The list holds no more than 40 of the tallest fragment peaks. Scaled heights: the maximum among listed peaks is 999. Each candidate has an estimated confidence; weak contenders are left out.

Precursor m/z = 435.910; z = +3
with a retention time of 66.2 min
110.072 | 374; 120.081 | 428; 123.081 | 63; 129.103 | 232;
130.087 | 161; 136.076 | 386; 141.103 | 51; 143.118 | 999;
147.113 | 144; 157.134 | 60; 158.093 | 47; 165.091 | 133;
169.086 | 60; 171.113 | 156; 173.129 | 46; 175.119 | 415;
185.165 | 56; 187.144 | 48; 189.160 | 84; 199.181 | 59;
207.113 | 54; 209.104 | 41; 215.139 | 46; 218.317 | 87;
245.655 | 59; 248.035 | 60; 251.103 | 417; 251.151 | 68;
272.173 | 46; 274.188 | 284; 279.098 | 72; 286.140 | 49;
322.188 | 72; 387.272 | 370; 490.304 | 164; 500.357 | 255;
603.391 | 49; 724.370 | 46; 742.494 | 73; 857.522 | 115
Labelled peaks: 136.076 (imm. Y), 143.118 (a_2+), 158.093 (y_1-NH3+), 171.113 (b_2+), 175.119 (y_1+), 251.103 (DY-CO internal), 274.188 (y_2+), 279.098 (DY internal), 286.140 (b_3+), 387.272 (y_3+), 500.357 (y_4+), 742.494 (y_5+), 857.522 (y_6+)
Sequence: GIDYDK(+114.04)LIVR
Certainty: 0.99
Calculated monoisotopic mass: 1304.7088 Da
Intensity explained: 57%
Protein match: Tryptophan--tRNA ligase, cytoplasmic (WARS1, P23381)
Precursor neutral mass: 1304.708 Da
Stretches of unproven order: G1-I2

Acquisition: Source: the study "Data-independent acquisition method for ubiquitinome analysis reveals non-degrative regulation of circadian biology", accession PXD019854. This one is from Homo sapiens. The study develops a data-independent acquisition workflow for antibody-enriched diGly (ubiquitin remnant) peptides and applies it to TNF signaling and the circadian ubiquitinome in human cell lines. Experimental condition: strain: U2OS; material: cells; treatment: MG132 (proteasome inhibitor); dose: 10 µM; time: 4 h; medium: DMEM with 10% fetal bovine serum; extract: diGly (K-ε-GG) antibody enrichment; fraction: pool P1. Protease for the digest: trypsin. Fragment spectra were generated by HCD and measured on Q Exactive.